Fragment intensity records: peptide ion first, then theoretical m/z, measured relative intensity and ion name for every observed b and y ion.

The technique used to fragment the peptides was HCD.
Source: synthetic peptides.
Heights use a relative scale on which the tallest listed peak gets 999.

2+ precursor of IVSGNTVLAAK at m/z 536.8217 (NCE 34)
147.113 44 y1 | 213.160 266 b2 | 218.150 54 y2 |
289.187 130 y3 | 300.192 22 b3 | 357.213 5 b4 |
402.271 214 y4 | 480.280 4 y10^2 | 501.340 55 y5 |
572.304 46 b6 | 602.387 55 y6 | 671.372 6 b7 |
716.430 39 y7 | 773.452 121 y8 | 860.484 999 y9 |
959.552 155 y10

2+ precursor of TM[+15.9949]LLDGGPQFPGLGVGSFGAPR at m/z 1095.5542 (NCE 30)
175.119 19 y1 | 249.090 300 b2 | 272.172 129 y2 |
343.209 24 y3 | 362.174 294 b3 | 400.230 71 y4 |
475.258 52 b4 | 547.299 43 y5 | 590.285 50 b5 |
631.338 8 y13^2 | 634.331 22 y6 | 647.307 10 b6 |
691.352 154 y7 | 704.328 42 b7 | 743.894 26 y15^2 |
772.404 8 y16^2 | 790.421 42 y8 | 847.442 195 y9 |
929.440 25 b9 | 960.526 34 y10 | 1017.548 54 y11 |
1076.508 55 b10 | 1114.600 999 y12 | 1261.669 159 y13 |
1389.727 23 y14 | 1486.780 158 y15 | 1543.802 59 y16 |
1600.823 111 y17 | 1715.850 65 y18 | 1828.934 7 y19 |
1942.018 7 y20

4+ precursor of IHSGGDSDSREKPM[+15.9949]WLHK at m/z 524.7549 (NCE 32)
147.113 304 y1 | 251.150 999 b2 | 284.172 53 y2 |
338.182 139 b3 | 414.215 85 y6^2 | 443.236 599 y10^3 |
510.589 219 y12^3 | 567.252 92 b6 | 567.255 92 b15^3 |
586.946 169 y15^3 | 615.956 895 y16^3 | 650.636 100 b17^3 |
661.643 119 y17^3 | 664.351 79 y10^2 | 765.380 52 y12^2 |
769.311 110 b8 | 850.378 131 b15^2 | 851.404 126 y14^2 |
879.915 50 y15^2

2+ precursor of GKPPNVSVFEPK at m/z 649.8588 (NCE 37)
147.113 132 y1 | 186.124 145 b2 | 244.166 999 y2 |
283.176 83 b3 | 373.208 33 y3 | 380.229 113 b4 |
508.774 245 y9^2 | 520.277 103 y4 | 557.301 703 y10^2 |
593.341 17 b6 | 619.345 47 y5 | 706.377 165 y6 |
779.441 16 b8 | 805.445 100 y7 | 919.488 145 y8 |
926.509 9 b9 | 1016.541 300 y9 | 1055.552 27 b10 |
1113.594 147 y10

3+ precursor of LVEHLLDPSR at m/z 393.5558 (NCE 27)
175.119 66 y1 | 180.106 72 y3^2 | 213.160 65 b2 |
237.619 8 y4^2 | 240.134 9 b4^2 | 262.151 38 y2 |
296.676 10 b5^2 | 350.703 1 y6^2 | 353.218 1 b6^2 |
359.204 999 y3 | 410.732 13 b7^2 | 419.233 373 y7^2 |
474.231 203 y4 | 479.261 215 b4 | 483.754 164 y8^2 |
533.288 267 y9^2 | 587.315 266 y5 | 592.345 72 b5 |
700.399 241 y6 | 705.429 6 b6 | 820.456 8 b7 |
837.458 39 y7 | 966.500 3 y8

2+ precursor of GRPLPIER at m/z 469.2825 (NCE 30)
175.119 609 y1 | 214.130 468 b2 | 261.163 95 b5^2 |
304.162 52 y2 | 362.721 145 y6^2 | 424.267 84 b4 |
440.772 56 y7^2 | 514.298 234 y4 | 634.404 120 b6 |
724.435 999 y6 | 763.446 350 b7

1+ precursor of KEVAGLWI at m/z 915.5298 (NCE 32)
258.145 268 b2 | 318.181 254 y2 | 357.213 204 b3 |
428.250 346 b4 | 485.272 255 b5 | 598.356 999 b6 |
784.435 492 b7